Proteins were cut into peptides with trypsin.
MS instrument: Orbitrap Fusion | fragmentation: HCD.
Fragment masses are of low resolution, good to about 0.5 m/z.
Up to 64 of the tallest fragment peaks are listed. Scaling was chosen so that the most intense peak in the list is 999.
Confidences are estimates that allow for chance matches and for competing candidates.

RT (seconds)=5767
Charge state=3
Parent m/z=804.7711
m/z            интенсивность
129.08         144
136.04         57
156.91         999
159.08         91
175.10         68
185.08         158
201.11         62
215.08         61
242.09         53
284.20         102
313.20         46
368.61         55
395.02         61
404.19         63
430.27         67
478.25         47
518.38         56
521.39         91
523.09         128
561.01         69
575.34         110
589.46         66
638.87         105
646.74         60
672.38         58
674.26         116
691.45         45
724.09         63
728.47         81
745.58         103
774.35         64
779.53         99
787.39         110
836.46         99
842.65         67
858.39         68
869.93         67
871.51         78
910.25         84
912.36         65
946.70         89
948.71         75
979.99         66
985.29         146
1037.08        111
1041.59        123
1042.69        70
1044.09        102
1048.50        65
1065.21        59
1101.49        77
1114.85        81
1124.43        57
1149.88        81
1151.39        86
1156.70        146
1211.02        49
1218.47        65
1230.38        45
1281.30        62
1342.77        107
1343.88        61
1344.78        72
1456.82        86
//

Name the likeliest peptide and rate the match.
IAVGSDSDLVIWDPDALKIVSAK (almost certain)

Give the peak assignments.
mz,ion
129.08,y1-H2O
156.91,a2
159.08,imm(W)
185.08,b2
201.11,y2-NH3
284.20,b3
313.20,a4
404.19,y4
521.39,y10 2+
728.47,y13 2+
858.39,b9
948.71,b18 2+
1041.59,y10
1042.69,y10 13C
1065.21,y20 2+
1114.85,y21 2+
1149.88,y22 2+
1156.70,y11
1342.77,y12
1343.88,y12 13C